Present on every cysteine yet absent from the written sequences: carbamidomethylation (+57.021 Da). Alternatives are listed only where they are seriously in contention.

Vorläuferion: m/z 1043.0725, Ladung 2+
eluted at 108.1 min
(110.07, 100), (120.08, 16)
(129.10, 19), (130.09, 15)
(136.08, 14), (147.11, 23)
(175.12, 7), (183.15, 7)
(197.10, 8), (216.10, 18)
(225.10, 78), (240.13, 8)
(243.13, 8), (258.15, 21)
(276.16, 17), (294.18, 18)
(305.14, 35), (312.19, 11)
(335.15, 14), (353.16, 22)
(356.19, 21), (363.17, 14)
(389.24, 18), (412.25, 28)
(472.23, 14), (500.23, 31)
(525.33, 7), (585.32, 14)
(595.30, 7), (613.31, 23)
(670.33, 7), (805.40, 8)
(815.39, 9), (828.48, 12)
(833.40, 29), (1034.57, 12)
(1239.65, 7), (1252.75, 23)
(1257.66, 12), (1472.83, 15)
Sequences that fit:
1) HSQFIGYPITLFVEKKR, carrying a sodium ion in place of a proton (+21.982 Da) at an undetermined site: 0.90
Peak labels:
| m/z | ion |
|---|---|
| 110.07 | immonium H |
| 120.08 | immonium F |
| 136.08 | immonium Y |
| 175.12 | y1 |
| 197.10 | a2 |
| 216.10 | internal-SQ |
| 225.10 | b2 |
| 294.18 | internal-PIT-H2O |
| 312.19 | internal-PIT |
| 335.15 | b3-H2O |
| 353.16 | b3 |
| 363.17 | internal-SQF |
| 472.23 | a4 |
| 500.23 | b4 |
| 585.32 | a5 |
| 595.30 | b5-H2O |
| 613.31 | b5 |
| 670.33 | b6 |
| 805.40 | a7 |
| 815.39 | b7-H2O |
| 828.48 | y6 |
| 833.40 | b7 |
| 1239.65 | b11-H2O |
| 1252.75 | y10 |
| 1257.66 | b11 |
| 1472.83 | y12 |

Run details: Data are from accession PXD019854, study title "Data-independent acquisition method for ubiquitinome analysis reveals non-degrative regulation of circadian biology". Organism: Homo sapiens. The digest was prepared with trypsin. Fragment spectra were generated by HCD and measured on Q Exactive.